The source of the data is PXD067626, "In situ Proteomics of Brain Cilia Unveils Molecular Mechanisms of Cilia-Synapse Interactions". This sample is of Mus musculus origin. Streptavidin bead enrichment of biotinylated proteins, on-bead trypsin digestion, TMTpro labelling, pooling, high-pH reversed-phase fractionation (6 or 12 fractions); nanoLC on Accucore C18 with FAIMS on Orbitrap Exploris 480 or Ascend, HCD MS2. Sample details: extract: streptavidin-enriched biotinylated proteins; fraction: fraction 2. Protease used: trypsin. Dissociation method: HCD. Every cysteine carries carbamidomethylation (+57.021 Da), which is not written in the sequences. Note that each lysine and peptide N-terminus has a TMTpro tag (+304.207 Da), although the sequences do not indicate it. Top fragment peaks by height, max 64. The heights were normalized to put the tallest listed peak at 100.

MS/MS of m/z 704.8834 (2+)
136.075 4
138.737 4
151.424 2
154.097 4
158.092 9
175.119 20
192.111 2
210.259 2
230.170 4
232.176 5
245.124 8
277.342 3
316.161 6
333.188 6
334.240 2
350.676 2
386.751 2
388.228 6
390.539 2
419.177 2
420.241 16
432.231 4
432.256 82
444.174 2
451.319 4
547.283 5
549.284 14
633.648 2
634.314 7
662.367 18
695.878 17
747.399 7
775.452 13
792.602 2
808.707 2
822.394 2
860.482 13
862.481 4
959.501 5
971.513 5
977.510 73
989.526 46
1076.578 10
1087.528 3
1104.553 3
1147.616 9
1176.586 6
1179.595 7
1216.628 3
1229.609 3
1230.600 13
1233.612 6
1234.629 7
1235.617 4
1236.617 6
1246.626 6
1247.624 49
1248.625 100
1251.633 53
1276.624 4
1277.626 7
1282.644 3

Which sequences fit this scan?
DEILSDVASR
Confidence: high, 99%

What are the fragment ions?
432.256 -> y4; 977.510 -> b6; 989.526 -> y9; 175.119 -> y1; 662.367 -> b3; 695.878 -> precursor-H2O^2; 420.241 -> b1; 549.284 -> b2; 775.452 -> b4; 860.482 -> y8; 1076.578 -> b7; 1147.616 -> b8; 158.092 -> y1-NH3; 245.124 -> y2-NH3; 634.314 -> y6; 747.399 -> y7; 316.161 -> y3-NH3; 333.188 -> y3; 547.283 -> y5; 971.513 -> y9-H2O; 959.501 -> b6-H2O; 862.481 -> b5; 1216.628 -> b9-H2O

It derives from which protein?
Cysteine protease ATG4B (Atg4b, Q8BGE6), residues 40 to 49.

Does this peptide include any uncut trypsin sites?
Zero.

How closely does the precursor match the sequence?
Computed m/z 704.8838, giving -0.5 ppm error.

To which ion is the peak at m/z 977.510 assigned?
The peak at m/z 977.510 is b6: the first 6 residues (DEILSD), charge 1+.